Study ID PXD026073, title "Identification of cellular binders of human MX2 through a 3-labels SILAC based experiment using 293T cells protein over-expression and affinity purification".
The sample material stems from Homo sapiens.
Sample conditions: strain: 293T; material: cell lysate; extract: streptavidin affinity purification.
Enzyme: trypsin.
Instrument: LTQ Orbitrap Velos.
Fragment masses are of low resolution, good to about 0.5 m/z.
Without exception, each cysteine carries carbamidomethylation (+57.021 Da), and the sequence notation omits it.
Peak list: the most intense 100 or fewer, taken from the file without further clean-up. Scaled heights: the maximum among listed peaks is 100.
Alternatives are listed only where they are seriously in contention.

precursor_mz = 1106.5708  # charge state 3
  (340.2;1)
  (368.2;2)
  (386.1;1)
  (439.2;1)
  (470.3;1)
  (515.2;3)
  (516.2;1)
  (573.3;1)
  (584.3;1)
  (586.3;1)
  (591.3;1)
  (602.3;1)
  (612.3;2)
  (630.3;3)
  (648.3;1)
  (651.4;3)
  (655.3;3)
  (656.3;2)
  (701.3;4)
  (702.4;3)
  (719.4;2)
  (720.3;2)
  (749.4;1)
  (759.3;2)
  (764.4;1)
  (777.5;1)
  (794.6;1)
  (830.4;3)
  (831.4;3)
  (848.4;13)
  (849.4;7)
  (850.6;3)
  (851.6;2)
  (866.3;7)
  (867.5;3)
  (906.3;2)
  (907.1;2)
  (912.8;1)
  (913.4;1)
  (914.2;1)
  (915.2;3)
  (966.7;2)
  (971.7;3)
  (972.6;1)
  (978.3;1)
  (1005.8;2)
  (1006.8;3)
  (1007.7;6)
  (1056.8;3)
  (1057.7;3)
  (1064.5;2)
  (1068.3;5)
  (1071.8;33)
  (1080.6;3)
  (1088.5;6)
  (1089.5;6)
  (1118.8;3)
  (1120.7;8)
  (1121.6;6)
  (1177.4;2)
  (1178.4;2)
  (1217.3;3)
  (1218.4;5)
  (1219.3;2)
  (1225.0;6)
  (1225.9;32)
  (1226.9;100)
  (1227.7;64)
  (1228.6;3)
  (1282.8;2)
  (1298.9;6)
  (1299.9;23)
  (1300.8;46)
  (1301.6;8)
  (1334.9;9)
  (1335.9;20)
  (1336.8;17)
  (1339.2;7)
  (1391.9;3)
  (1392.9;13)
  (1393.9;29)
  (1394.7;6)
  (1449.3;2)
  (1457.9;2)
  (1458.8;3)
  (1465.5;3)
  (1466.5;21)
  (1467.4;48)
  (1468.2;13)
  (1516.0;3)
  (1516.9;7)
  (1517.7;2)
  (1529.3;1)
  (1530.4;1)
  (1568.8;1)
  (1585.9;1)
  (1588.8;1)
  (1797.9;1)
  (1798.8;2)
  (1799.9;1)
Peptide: GAGTVFDAFPDQVAIQLNDTHPALAIPELMR(+10), 0.99
Modified residues: a heavy SILAC label on R31; Calculated monoisotopic mass: 3316.6790 Da; Mass error: +3.5 ppm; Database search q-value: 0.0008; Organism: Homo sapiens; Neutral mass: 3316.691 Da
Interpreted peaks:
- y_5, 655.3
- y_16++, 915.2
- y_19++, 1056.8
- y_22++, 1226.9
- y_23++, 1299.9
- y_24++, 1335.9
- y_25++, 1392.9
- y_26++, 1466.5
- b_8, 719.4
- b_9, 866.3
- b_5-H2O, 368.2
- b_6-H2O, 515.2
- b_7-H2O, 630.3
- b_8-H2O, 701.3
- b_9-H2O, 848.4
- y_10 or y_20++, 1120.7
- b_6-H2O iso1, 516.2
- b_9-H2O iso1, 849.4
- b_9 iso1, 867.5